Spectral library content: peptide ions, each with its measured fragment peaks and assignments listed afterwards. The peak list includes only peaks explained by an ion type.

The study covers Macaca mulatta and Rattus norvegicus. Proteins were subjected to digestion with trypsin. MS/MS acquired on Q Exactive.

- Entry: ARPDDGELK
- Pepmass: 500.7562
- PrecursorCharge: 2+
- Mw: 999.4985
70.066 <3%> = imm(P)
84.044 <2%> = imm(E-H2O)
84.081 <39%> = imm(K-NH3)
86.097 <49%> = imm(L/I)
101.107 <2%> = imm(K)
102.055 <10%> = imm(E)
129.102 <53%> = y1-H2O+
130.086 <39%> = y1-NH3+
147.112 <60%> = y1+
211.118 <25%> = b2-NH3+
228.145 <13%> = b2+
242.185 <7%> = y2-H2O+
243.168 <2%> = y2-NH3+
260.196 <46%> = y2+
328.112 <2%> = internal-PDD
387.185 <2%> = y7++
440.224 <15%> = b4+
446.262 <13%> = y4+
514.179 <2%> = internal-PDDGE
555.250 <27%> = b5+
561.286 <7%> = y5+
612.272 <19%> = b6+
713.316 <23%> = a7+
741.312 <100%> = b7+
773.364 <14%> = y7+
826.400 <19%> = a8+
854.398 <21%> = b8+
Estimated probability: 99%

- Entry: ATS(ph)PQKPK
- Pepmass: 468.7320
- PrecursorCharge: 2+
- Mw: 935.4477
70.066 <54%> = imm(P)
84.081 <29%> = imm(K-NH3)
129.102 <38%> = y1-H2O+
130.086 <4%> = y1-NH3+
145.097 <14%> = a2+
147.112 <10%> = y1+
155.081 <8%> = b2-H2O+
173.092 <17%> = b2+
226.154 <4%> = y2-H2O+
244.165 <28%> = y2+
299.188 <15%> = y5++
333.699 <100%> = y6-H3PO4++
354.211 <10%> = internal-PQK
372.260 <15%> = y3+
384.223 <8%> = y7-H3PO4++
419.737 <4%> = prec-H3PO4++
597.369 <42%> = y5+
666.387 <10%> = y6-H3PO4+
Estimated probability: 99%

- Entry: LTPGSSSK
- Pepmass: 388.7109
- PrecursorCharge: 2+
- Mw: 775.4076
60.045 <35%> = imm(S)
70.066 <58%> = imm(P)
74.060 <8%> = imm(T)
84.081 <59%> = imm(K-NH3)
86.097 <100%> = imm(L/I)
101.107 <4%> = imm(K)
129.102 <100%> = y1-H2O+
130.086 <12%> = y1-NH3+
147.112 <38%> = y1+
187.143 <71%> = a2+
197.128 <20%> = b2-H2O+
215.138 <41%> = b2+
281.644 <81%> = y6++
321.175 <4%> = y3+
329.145 <5%> = internal-PGSS
408.207 <9%> = y4+
416.176 <4%> = internal-PGSSS
465.229 <30%> = y5+
562.281 <91%> = y6+
Estimated probability: 98%